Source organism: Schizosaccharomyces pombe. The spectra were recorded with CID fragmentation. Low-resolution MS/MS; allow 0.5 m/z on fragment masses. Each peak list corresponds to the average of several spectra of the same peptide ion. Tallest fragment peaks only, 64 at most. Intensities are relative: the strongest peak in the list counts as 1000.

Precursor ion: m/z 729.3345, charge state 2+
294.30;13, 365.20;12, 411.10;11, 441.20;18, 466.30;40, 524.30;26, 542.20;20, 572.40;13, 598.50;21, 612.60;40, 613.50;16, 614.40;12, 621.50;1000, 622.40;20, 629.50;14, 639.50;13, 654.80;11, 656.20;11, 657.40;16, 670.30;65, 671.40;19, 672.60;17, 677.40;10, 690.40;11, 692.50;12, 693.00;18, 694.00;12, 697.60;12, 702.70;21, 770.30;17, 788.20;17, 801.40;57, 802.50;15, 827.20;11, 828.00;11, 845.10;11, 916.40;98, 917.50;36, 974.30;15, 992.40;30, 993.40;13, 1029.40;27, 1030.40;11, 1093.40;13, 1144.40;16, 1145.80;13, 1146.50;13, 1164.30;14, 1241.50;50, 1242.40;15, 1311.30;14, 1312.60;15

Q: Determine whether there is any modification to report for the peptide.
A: Negative.

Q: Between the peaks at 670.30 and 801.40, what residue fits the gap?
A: They sit 131.10 apart, and that matches methionine (M) (residue mass 131.04).

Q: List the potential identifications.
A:
- DTPDLDMGFTAFK - very high

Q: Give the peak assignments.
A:
| m/z | ion |
|---|---|
| 466.30 | y(4) |
| 670.30 | y(6) |
| 801.40 | y(7) |
| 916.40 | y(8) |
| 1029.40 | y(9) |
| 1241.50 | y(11) |
| 621.50 | y(11)^2 |
| 992.40 | b(9) |
| 524.30 | b(5)-H2O |
| 671.40 | y(6)+i |
| 802.50 | y(7)+i |
| 917.50 | y(8)+i |
| 993.40 | b(9)+i |
| 1030.40 | y(9)+i |
| 1242.40 | y(11)+i |

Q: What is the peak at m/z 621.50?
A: Ion: y(11)^2. m/z: 621.50. Corresponds to the last 11 residues (PDLDMGFTAFK), charge 2+.

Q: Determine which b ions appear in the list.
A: b9.

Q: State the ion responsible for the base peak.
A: m/z 621.50 is assigned as y(11)^2, that is, the last 11 residues (PDLDMGFTAFK), charge 2+.